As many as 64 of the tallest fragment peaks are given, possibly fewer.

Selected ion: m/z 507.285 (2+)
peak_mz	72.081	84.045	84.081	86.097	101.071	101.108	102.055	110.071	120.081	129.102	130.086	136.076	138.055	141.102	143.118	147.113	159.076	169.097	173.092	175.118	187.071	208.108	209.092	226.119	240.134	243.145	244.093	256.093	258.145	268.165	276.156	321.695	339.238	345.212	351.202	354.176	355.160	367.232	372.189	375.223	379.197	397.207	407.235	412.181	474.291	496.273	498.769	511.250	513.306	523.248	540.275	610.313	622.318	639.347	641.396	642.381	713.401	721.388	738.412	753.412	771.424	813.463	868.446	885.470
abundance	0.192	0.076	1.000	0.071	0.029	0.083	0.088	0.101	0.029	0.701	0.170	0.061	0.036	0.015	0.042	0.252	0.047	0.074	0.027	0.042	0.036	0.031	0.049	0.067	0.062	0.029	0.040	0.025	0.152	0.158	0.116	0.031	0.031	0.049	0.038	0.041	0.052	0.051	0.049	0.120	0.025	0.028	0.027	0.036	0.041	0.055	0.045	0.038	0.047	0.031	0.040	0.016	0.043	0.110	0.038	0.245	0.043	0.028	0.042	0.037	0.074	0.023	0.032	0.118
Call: KNEPAVVEK
Confidence in the match: firm
Calculated mass: 1012.5553 Da
Explained intensity: 79%
Bond coverage: 7 of 8
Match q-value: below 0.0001
Protein: SLK (MEDL_49682, A0A8S3U181)
Neutral mass: 1012.555 Da
Peak annotations: imm V 72.08, imm E-H2O 84.05, imm K-NH3 84.08, a1 101.11, imm E 102.06, y1-H2O 129.10, y1-NH3 130.09, y1 147.11, b2-NH3 226.12, b2 243.15, y2-H2O 258.15, internal PAV 268.17, y2 276.16, y6^2 321.70, b3-H2O 354.18, b3-NH3 355.16, internal PAVV 367.23, b3 372.19, y3 375.22, internal EPAV 397.21, internal NEPA 412.18, y4 474.29, internal PAVVE 496.27, prec-NH3^2 498.77, b5-NH3 523.25, b5 540.28, b6-NH3 622.32, b6 639.35, y6 642.38, b7-NH3 721.39, b7 738.41, y7-H2O 753.41, y7 771.42, y8-NH3 868.45, y8 885.47

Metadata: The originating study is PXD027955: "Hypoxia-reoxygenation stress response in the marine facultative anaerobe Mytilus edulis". Taxonomy: Mytilus edulis. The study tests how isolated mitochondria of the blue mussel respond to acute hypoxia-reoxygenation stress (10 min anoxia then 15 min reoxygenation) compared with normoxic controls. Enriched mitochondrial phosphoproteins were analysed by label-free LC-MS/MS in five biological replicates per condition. Experimental condition: material: digestive gland mitochondria; extract: phosphoprotein enrichment; treatment: hypoxia-reoxygenation (10 min anoxia, 15 min reoxygenation). Cleaved with trypsin. Run on Q Exactive.